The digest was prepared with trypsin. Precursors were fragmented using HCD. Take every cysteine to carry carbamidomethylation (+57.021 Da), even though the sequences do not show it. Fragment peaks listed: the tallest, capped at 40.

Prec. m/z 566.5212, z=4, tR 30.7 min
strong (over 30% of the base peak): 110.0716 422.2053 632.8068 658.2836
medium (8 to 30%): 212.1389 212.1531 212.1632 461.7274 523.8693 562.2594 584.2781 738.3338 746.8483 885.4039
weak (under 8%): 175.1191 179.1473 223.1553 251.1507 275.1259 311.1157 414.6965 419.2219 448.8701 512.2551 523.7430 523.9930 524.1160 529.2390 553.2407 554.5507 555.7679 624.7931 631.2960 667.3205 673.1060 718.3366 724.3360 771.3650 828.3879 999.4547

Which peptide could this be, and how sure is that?
HIYDELGGNPGSTSAATCTRR, 99%

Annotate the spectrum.
110.0716 imm H; 175.1191 y1; 223.1553 a2; 251.1507 b2; 414.6965 b7^2; 422.2053 y12^3; 461.7274 y8^2; 512.2551 y9^2; 529.2390 b4; 555.7679 y10^2; 562.2594 precursor-NH3^4; 584.2781 y11^2; 632.8068 y12^2; 658.2836 b5; 718.3366 y14^2; 738.3338 y15-NH3^2; 746.8483 y15^2; 771.3650 b6; 828.3879 b7; 885.4039 b8; 999.4547 b9

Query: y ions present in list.
y1, y8, y9, y10, y11, y12, y14 and y15.